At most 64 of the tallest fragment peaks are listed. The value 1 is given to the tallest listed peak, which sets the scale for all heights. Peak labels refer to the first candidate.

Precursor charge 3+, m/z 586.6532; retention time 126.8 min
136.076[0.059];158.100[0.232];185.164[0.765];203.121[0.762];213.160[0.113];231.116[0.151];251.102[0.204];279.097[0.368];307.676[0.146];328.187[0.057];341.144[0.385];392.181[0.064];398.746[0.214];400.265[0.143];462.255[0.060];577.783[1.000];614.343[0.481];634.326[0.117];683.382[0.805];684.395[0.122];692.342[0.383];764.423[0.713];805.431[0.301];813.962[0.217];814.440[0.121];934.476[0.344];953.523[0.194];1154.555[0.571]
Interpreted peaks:
m/z 462.255: y4
m/z 692.342: y6 +TE
m/z 805.431: y7 +L
m/z 934.476: y8 +E
m/z 764.423: y13^2+
m/z 813.962: y14^2+ +V
m/z 231.116: b2 +MV
m/z 614.343: b5 +VRQ
m/z 307.676: b5^2+
m/z 953.523: b8 +PLE
m/z 203.121: a2
Assignment: MVVRQPLELTESVEK
Assignment confidence: 99%
Competing matches: nothing close
Modified residues: none | Elemental formula: C76H132N20O25S | Mass error: -0.9 ppm | Cleavages seen: 7 of 14 | Protein: Small ribosomal subunit protein uS9 (rpsI, Q88N96) | Position in protein: 46-60 | Protein's organism: Pseudomonas putida

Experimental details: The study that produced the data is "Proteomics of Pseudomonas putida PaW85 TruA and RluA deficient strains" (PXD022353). Source species: Pseudomonas putida KT2440. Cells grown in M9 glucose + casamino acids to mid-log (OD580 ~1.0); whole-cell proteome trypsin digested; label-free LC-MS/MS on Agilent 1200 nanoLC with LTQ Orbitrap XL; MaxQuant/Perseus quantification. Conditions of this sample: strain: PaW85 (KT2440 isogenic); material: whole cells; genotype: wild type; medium: M9 glucose + casamino acids; time: mid-log phase. Proteolysis was carried out with trypsin. Acquisition instrument: LTQ Orbitrap XL.